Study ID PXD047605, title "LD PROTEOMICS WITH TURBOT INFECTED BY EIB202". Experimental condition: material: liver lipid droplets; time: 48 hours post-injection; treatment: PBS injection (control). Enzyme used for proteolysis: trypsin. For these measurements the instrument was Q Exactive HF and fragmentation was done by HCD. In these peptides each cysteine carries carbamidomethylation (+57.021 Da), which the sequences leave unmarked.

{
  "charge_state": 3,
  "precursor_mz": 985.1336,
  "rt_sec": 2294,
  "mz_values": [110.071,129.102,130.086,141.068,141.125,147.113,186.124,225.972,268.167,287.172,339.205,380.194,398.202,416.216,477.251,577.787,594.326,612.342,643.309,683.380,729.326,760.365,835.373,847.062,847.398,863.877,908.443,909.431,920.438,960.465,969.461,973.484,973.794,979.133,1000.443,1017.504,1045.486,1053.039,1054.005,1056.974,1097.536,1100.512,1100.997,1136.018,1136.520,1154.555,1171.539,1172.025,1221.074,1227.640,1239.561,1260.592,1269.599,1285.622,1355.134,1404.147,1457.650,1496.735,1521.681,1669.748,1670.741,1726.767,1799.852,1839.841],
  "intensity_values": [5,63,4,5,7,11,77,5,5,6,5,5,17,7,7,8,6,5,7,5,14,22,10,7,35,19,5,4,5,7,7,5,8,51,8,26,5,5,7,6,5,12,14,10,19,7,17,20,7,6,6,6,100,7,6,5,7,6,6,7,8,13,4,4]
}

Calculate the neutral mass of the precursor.
Mass (neutral) 2952.379 Da, computed as (m/z − 1.00728) × 3.

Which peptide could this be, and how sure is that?
ETGKPVAASLCIGPDGDMHGISPGECAVK
Estimated probability: 0.99
Alternatives: -

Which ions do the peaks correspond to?
1269.599 is y(25)++, 186.124 is internal GK, 129.102 is y(1)-H2O, 979.133 is prec-H2O+++, 847.398 is y(8), 1017.504 is y(10), 760.365 is y(7), 1136.520 is y(22)++ M+1, 863.877 is y(17)++, 1171.539 is y(23)++, 398.202 is b(4)-H2O, 729.326 is y(14)++, 1726.767 is y(17), 1100.512 is y(21)++, 147.113 is y(1), 1136.018 is y(22)++, 835.373 is y(16)++, 577.787 is y(11)++, 1670.741 is y(16) M+1, 1000.443 is y(19)++, 1285.622 is y(12), 416.216 is b(4), 1221.074 is y(24)++, 477.251 is y(4), 960.465 is y(9), 1457.650 is y(14), 643.309 is y(12)++, 1054.005 is b(21)++, 1669.748 is y(16), 1154.555 is y(11), 1260.592 is y(25)-H2O++, 287.172 is internal TGK, 1056.974 is y(20)++, 594.326 is b(6)-H2O, 1496.735 is b(15), 1227.640 is b(12), 683.380 is b(7), 1097.536 is b(22)++, 612.342 is b(6), 1404.147 is b(28)++, 110.071 is imm H, 339.205 is internal PVAA, 908.443 is y(27)+++, 1045.486 is b(21)-NH3++, 920.438 is y(18)++, 268.167 is internal PVA, 1799.852 is b(18), 130.086 is y(1)-NH3, 1839.841 is y(18)